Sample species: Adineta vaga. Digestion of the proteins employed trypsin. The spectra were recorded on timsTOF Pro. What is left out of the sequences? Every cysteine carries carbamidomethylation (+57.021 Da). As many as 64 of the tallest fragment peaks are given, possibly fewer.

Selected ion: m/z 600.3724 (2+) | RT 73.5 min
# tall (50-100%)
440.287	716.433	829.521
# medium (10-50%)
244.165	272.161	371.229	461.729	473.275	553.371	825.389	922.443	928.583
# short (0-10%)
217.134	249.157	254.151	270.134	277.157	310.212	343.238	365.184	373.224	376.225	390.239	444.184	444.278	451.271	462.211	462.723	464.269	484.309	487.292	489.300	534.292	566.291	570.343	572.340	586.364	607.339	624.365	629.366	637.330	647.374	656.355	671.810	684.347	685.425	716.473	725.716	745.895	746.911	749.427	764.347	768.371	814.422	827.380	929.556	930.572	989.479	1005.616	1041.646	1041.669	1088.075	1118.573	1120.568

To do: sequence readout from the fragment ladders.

A neutral mass of 1198.730 Da follows from the precursor at m/z 600.3724 with charge 2+.

The y ions, taken from the C-terminus, build up from water plus a proton (19.018):
y2 244.165: +225.147 = a gap, perhaps K + P
y3 343.238: +99.073 = V
y4 440.287: +97.049 = P
y5 553.371: +113.084 = L/I
y6 716.433: +163.062 = Y
y7 829.521: +113.088 = L/I
y8 928.583: +99.062 = V
y9 1041.669: +113.086 = L/I
Taking the last y ion from MH+ leaves 158.07 = a gap, perhaps A + S, or G + T

b series, N-terminal end first, starting from the mass of a proton (1.007):
b? 272.161: +271.154 = a gap (residues unknown)
b? 371.229: +99.068 = V
b? 484.309: +113.080 = L/I
b? 647.374: +163.065 = Y

Sequence with mass gaps: [gap 158.07]LVLYLPV[gap 225.147]. Each L may be isoleucine.

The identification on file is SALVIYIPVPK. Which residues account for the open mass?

Gap 158.07 -> SA (158.069)
Gap 225.147 -> PK (225.148)
Peptide mass: 1198.733 Da (calculated).

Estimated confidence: firm, 99%
Peak identities:
ion	m/z
y2	244.165
y3	343.238
y4	440.287
y5	553.371
y6	716.433
y7	829.521
y8	928.583
y9	1041.669
b3	272.161
b4	371.229
b5	484.309
b6	647.374
b3-H2O	254.151
b6-H2O	629.366
int IPV	310.212
int VIY	376.225
int IYI	390.239
int YIPV	473.275
int IYIP	487.292